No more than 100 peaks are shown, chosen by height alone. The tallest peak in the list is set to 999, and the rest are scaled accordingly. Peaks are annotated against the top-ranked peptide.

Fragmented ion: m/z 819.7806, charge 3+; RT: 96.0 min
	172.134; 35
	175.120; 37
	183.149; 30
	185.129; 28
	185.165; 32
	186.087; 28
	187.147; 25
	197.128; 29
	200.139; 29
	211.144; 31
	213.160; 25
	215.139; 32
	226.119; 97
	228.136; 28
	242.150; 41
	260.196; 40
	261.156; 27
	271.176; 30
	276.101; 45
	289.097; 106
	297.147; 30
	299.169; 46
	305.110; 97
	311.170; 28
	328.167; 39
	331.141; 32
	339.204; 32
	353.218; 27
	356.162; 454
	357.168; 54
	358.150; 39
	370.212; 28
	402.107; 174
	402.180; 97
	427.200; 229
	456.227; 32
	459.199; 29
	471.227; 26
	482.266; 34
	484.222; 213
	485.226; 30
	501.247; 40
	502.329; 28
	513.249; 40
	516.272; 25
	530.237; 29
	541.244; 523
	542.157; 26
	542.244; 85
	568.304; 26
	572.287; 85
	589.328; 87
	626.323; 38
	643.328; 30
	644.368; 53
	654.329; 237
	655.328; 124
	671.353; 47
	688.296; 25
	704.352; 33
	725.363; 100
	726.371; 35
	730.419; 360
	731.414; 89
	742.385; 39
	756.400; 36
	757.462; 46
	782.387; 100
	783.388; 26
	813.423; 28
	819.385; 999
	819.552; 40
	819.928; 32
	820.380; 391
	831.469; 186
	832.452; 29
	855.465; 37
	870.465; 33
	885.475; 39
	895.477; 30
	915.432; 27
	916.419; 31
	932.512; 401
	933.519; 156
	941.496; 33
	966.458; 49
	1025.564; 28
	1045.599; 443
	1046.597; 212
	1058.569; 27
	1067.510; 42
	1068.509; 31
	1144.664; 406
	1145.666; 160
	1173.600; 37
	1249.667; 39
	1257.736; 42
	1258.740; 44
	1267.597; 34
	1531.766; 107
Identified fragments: 260.196: y(2)+, 187.147: y(3)++, 502.329: y(4)+, 730.419: y(6)+, 831.469: y(7)+, 932.512: y(8)+, 1045.599: y(9)+, 1144.664: y(10)+, 1257.736: y(11)+, 501.247: b(5)+, 671.353: b(7)+, 742.385: b(8)+, 885.475: y(16)-NH3++, 356.162: b(3)-NH3+, 427.200: b(4)-NH3+, 484.222: b(5)-NH3+, 541.244: b(6)-NH3+, 654.329: b(7)-NH3+, 725.363: b(8)-NH3+, 782.387: b(9)-NH3+, 895.477: b(10)-NH3+, 185.129: int(LA), 185.165: int(IV-CO), 186.087: int(AGG), 197.128: int(IT-H2O), 213.160: int(IV), 215.139: int(IT), 228.136: int(GGL), 242.150: int(QI), 289.097: int(C(+57.02)Q), 299.169: int(LAGG), 331.141: int(GLC(+57.02)), 402.180: int(LC(+57.02)Q), 459.199: int(GLC(+57.02)Q), 471.227: int(PMEL), 357.168: b(3)-NH3+ M+1, 485.226: b(5)-NH3+ M+1, 542.244: b(6)-NH3+ M+1, 655.328: b(7)-NH3+ M+1, 726.371: b(8)-NH3+ M+1, 783.388: b(9)-NH3+ M+1, 933.519: y(8)+ M+1, 1046.597: y(9)+ M+1, 1145.666: y(10)+ M+1, 1258.740: y(11)+ M+1
Ranked matches:
1. QMLAGGLAGLC(+57.02)QIVITTPMELLK, 0.99
Modifications: carbamidomethylation on C11
Formula: C108H189N27O31S3
Bonds covered: 12 of 22
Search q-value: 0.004
Taxon: Psylliodes chrysocephalus
Precursor neutral mass: 2456.320 Da
Residues the ladder does not order: Q1-G5, G6-L7, G9-Q12, P18-M19, L22-K23

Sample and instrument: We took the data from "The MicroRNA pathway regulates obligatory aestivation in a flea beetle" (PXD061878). The material is from Psylliodes chrysocephalus. Proteolysis was carried out with trypsin. The peptide ions were fragmented by HCD; the mass spectrometer was Q Exactive.